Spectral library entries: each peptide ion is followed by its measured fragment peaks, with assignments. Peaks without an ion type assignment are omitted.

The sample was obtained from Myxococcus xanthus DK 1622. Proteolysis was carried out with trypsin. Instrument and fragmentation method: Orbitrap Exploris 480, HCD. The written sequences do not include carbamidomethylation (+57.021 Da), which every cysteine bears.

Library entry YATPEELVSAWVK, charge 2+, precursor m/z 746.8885
336.153 294 b3
356.146 82 PEE internal
432.262 86 y3
570.303 87 y10-H2O++
579.314 999 y10++
590.334 306 y5
620.832 259 y11-H2O++
629.834 476 y11++
689.400 196 y6
737.882 131 parent-H2O++
738.369 83 parent-NH3++
802.482 170 y7
931.518 291 y8
1060.573 253 y9
1157.623 979 y10
1258.670 169 y11
Probability: 99%